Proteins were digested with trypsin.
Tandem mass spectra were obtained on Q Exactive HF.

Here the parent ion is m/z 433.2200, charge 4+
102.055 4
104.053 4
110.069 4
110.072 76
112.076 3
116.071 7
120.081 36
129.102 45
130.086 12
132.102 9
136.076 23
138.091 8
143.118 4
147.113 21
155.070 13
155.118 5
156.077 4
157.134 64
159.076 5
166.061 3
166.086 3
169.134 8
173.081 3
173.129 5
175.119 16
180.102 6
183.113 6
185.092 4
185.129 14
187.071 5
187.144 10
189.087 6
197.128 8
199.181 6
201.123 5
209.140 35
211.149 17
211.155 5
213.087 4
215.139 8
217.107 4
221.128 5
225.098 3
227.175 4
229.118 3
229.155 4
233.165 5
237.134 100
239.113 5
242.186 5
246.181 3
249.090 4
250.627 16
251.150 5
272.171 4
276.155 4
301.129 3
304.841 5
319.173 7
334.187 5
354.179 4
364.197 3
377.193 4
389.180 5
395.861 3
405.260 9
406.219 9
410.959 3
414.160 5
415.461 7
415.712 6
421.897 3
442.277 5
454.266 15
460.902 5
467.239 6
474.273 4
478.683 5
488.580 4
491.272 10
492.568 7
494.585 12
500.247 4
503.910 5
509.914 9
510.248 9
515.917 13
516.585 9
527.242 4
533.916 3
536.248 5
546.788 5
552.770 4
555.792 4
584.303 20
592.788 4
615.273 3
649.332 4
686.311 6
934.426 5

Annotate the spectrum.
102.055 imm(E), 104.053 imm(M), 110.072 imm(H), 120.081 imm(F), 129.102 y1-H2O, 130.086 y1-NH3, 147.113 y1, 157.134 a2, 185.129 b2, 250.627 y4(2+), 276.155 y2, 415.461 y14(4+), 415.712 y14(4+) isotope, 500.247 y4, 515.917 y13(3+), 527.242 y9-H2O(2+), 536.248 y9(2+), 592.788 y10(2+), 615.273 y5, 649.332 y11(2+), 686.311 y6, 934.426 y8

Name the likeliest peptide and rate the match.
ALM(ox)TLLHTFADSHEK
Probability correct: 99%
Not ruled out: none